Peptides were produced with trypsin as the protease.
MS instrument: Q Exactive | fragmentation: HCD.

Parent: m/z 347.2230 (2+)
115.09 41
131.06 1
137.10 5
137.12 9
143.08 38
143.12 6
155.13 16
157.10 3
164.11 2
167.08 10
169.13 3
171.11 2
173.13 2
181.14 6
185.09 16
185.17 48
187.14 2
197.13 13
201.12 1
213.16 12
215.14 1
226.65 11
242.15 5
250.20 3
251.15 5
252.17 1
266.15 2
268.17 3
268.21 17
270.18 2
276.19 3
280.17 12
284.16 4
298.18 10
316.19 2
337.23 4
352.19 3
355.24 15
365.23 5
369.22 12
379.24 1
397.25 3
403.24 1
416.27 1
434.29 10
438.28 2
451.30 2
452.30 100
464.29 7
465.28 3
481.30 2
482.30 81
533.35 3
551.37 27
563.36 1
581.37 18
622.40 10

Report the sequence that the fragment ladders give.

The 2+ precursor ion, m/z 347.2230, has neutral mass 692.431 Da.

Series: y; read from: C-terminus; start: water plus a proton (19.018):
y1 155.13: +136.11 = K(+8.01)
y2 268.21: +113.08 = L/I
y3 355.24: +87.03 = S
y4 452.30: +97.06 = P
y5 551.37: +99.07 = V
y6 622.40: +71.03 = A
From the last y ion to the whole peptide (MH+): 71.04 = A

From the N-terminus, the b series, with one proton (1.007) as its origin:
b2 143.08: +142.07 = possibly A + A
b3 242.15: +99.07 = V

The peptide assignment is AAVPSIK[Label:13C(6)15N(2)], for which the calculated mass is 692.431 Da. Note that the steps do not separate L from I.

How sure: 0.99
Fragment matches:
  155.13 y1
  268.21 y2
  355.24 y3
  452.30 y4
  226.65 y4^2
  551.37 y5
  276.19 y5^2
  622.40 y6
  143.08 b2
  242.15 b3
  137.12 y1-H2O
  250.20 y2-H2O
  337.23 y3-H2O
  434.29 y4-H2O
  533.35 y5-H2O
  115.09 a2
  143.12 int(AV-CO)
  157.10 int(PS-CO)
  167.08 int(PS-H2O)
  169.13 int(VP-CO)
  171.11 int(AV)
  173.13 int(SI-CO)
  185.09 int(PS)
  197.13 int(VP)
  201.12 int(SI)
  266.15 int(VPS-H2O)
  280.17 int(PSI-H2O)
  284.16 int(VPS)
  298.18 int(PSI)
  397.25 int(VPSI)